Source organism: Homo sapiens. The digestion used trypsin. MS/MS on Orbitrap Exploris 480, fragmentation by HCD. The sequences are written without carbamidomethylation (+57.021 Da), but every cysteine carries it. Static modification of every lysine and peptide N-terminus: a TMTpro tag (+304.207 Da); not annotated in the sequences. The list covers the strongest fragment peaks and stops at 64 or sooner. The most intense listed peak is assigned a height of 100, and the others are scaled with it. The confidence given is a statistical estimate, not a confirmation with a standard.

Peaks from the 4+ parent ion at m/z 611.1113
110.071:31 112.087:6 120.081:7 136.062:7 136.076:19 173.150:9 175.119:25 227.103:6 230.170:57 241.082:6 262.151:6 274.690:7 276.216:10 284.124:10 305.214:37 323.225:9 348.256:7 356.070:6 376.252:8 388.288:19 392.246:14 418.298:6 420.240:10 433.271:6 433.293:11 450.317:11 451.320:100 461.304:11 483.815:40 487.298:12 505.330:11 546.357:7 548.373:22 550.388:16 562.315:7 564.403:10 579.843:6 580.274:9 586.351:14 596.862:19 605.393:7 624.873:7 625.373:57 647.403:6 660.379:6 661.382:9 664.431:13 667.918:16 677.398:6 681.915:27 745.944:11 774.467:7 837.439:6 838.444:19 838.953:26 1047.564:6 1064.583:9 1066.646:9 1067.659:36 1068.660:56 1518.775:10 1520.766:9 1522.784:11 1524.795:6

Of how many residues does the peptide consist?
Length: 14 residues.

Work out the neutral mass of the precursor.
2440.416 Da, calculated as (m/z − 1.00728) × 4.

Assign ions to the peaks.
451.320	y(1)
550.388	y(2)
664.431	y(3)
433.271	b(1)
433.293	b(2)(2+)
483.815	b(3)(2+)
596.862	b(5)(2+)
625.373	b(6)(2+)
681.915	b(7)(2+)
745.944	b(8)(2+)
647.403	y(3)-NH3
284.124	internal PEG
305.214	intact tag

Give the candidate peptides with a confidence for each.
QKTPEGLQESANVK
P(correct): 99%